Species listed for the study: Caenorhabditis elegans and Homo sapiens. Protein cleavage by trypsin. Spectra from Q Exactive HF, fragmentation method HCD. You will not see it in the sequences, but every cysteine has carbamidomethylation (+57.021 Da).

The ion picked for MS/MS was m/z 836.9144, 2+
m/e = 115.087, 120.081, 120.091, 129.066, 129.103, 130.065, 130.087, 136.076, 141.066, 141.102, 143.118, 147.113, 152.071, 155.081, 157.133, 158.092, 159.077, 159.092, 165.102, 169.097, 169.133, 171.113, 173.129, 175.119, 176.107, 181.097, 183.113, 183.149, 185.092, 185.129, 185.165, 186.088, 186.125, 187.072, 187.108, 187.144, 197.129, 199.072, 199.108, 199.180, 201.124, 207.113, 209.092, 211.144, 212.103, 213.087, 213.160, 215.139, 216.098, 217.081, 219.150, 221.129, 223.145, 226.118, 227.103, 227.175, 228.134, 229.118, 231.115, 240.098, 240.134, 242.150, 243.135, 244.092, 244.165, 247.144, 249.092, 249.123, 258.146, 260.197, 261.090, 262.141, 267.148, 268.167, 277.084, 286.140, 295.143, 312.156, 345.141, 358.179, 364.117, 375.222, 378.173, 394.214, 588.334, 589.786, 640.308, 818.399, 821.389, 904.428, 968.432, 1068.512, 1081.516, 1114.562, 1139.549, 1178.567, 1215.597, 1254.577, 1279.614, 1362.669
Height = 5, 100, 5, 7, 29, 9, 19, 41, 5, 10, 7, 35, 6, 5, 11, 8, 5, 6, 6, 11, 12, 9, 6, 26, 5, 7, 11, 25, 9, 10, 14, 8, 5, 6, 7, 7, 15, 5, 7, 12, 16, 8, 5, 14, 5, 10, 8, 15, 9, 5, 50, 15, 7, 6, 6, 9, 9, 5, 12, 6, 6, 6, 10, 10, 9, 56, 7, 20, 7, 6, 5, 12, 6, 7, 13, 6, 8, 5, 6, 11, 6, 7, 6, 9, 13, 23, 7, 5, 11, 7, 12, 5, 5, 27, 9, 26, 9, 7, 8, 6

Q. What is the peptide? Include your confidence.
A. VFFTPLM(ox)TSEELDK (99%)

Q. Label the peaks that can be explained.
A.
147.113 → y1
262.141 → y2
375.222 → y3
821.389 → y7
968.432 → y8
1081.516 → y9
1178.567 → y10
589.786 → y10++
1279.614 → y11
640.308 → y11++
247.144 → b2
394.214 → b3
129.103 → y1-H2O
130.087 → y1-NH3
904.428 → y8-CH4SO
1114.562 → y10-CH4SO
219.150 → a2
358.179 → int. PLM(ox)
120.081 → immonium F

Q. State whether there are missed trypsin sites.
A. There are none.

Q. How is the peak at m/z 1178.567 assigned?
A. The ion y10 gives the peak at m/z 1178.567; it corresponds to the last 10 residues (PLMTSEELDK), charge 1+.

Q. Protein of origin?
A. Nematode polyprotein allergen related, post-translationnally cleaved, the diverse 14.5 kDa cleavage products bind lipids and retinol (164.6 kD) (Npa-1) (npa-1, G5EF32, Caenorhabditis elegans), residues 706 to 719; number of other genes with the same peptide: 1.

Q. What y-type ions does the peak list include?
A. y1, y2, y3, y7, y8, y9, y10 and y11.